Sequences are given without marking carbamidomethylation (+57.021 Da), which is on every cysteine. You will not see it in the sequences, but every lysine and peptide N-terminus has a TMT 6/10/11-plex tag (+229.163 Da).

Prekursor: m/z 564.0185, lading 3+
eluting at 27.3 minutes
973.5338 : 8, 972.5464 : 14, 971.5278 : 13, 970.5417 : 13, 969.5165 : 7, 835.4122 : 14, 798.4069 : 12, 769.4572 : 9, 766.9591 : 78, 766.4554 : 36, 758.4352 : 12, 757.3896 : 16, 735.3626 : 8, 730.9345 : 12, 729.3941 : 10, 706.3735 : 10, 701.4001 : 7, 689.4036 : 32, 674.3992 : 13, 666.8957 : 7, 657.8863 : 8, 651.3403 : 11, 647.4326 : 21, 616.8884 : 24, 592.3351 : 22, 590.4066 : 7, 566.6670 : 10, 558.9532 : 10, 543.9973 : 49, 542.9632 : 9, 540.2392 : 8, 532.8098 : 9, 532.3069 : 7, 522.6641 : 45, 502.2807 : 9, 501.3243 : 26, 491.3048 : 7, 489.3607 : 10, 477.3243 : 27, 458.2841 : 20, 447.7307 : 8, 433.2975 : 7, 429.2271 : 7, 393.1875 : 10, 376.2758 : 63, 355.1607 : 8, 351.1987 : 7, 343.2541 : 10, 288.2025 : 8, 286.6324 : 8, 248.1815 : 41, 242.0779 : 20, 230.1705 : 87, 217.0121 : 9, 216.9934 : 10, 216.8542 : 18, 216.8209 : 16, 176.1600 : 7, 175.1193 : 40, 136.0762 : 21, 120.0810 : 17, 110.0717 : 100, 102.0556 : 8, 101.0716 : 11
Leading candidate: LDSVKPSEK
Match confidence: 95%
Modified residues: only the fixed ones
Molecular formula: C67[13C]12H135N14[15N]3O22
Calculated mass: 1689.0281 Da
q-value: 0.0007
Measured neutral mass: 1689.034 Da
Order taken from the database: S3-K5, P6-E8
Annotated peaks: 376.2758 (y1), 689.4036 (y4), 616.8884 (y7^2), 674.3992 (y8^2), 343.2541 (b1), 458.2841 (b2), 501.3243 (b5^2), 657.8863 (b8^2), 102.0556 (immonium E), 230.1705 (cleaved tag)

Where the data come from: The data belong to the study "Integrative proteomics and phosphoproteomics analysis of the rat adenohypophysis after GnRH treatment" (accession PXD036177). Species of origin: Rattus norvegicus. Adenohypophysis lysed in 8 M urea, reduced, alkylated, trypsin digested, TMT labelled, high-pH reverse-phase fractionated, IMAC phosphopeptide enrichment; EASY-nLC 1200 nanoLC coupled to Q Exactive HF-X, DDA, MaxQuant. Experimental condition: material: adenohypophysis; multiplexed conditions: negative control and GnRH (gonadorelin) treated. Peptides were generated by digestion with trypsin. The fragments were produced by HCD.